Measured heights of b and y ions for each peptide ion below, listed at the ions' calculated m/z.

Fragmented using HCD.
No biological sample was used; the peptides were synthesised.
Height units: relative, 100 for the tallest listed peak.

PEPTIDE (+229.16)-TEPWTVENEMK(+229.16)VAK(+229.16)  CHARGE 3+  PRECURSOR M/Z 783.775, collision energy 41
331.218	57	b1
376.276	57	y1
447.313	51	y2
452.323	6	y4^2
460.260	100	b2
517.843	16	y5^2
546.381	35	y3
557.313	14	b3
582.365	6	y6^2
639.386	14	y7^2
703.908	8	y8^2
743.393	21	b4
753.442	6	y9^2
803.966	10	y10^2
844.440	23	b5
897.005	4	y11^2
902.471	9	b11^2
903.639	11	y4
943.509	11	b6
945.532	13	y12^2
952.005	3	b12^2
1010.053	2	y13^2
1034.680	7	y5
1072.551	9	b7
1163.722	3	y6
1186.594	5	b8
1277.765	7	y7
1315.637	7	b9
1406.808	7	y8
1446.677	3	b10
1505.876	3	y9
1606.924	3	y10

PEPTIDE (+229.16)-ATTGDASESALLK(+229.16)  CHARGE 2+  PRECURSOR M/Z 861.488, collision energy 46
301.207	78	b1
376.276	57	y1
402.255	41	b2
489.360	27	y2
503.303	18	b3
560.324	13	b4
602.444	10	y3
673.481	5	y4
675.351	100	b5
746.388	23	b6
760.513	4	y5
833.420	17	b7
962.463	18	b8
976.588	1	y7
1047.625	2	y8
1049.495	18	b9
1120.532	6	b10
1233.616	1	b11

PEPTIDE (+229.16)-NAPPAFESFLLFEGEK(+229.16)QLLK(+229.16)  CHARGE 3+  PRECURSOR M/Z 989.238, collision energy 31
344.213	27	b1
376.276	26	y1
415.250	68	b2
489.360	12	y2
512.303	7	b3
544.384	16	y5^2
602.444	7	y3
608.905	2	y6^2
637.416	29	y7^2
680.393	10	b5
701.937	8	y8^2
730.502	8	y4
775.471	12	y9^2
827.461	7	b6
832.013	9	y10^2
888.555	5	y11^2
956.504	9	b7
962.090	3	y12^2
1005.606	11	y13^2
1043.536	6	b8
1070.127	5	y14^2
1087.760	6	y5
1118.606	9	b16^2
1143.661	6	y15^2
1179.180	3	y16^2
1182.636	10	b17^2
1190.604	7	b9
1216.803	3	y6
1227.706	19	y17^2
1239.178	13	b18^2
1273.824	16	y7
1276.232	100	y18^2
1295.720	22	b19^2
1303.688	8	b10
1311.751	18	y19^2
1402.867	9	y8
1416.772	5	b11
1549.935	10	y9
1563.841	2	b12
1663.019	4	y10
1692.883	4	b13
1776.104	1	y11
1878.948	2	b15

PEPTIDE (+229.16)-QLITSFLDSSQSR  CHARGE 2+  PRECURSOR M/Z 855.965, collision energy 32
175.119	13	y1
262.151	3	y2
358.229	56	b1
390.210	2	y3
471.313	50	b2
477.242	3	y4
564.274	100	y5
584.397	46	b3
679.301	8	y6
685.445	18	b4
772.477	12	b5
792.385	7	y7
919.545	12	b6
939.453	9	y8
1026.485	18	y9
1032.629	11	b7
1127.533	42	y10
1147.656	48	b8
1234.688	5	b9
1240.617	29	y11
1321.720	2	b10
1353.701	32	y12
1449.779	2	b11
1536.811	5	b12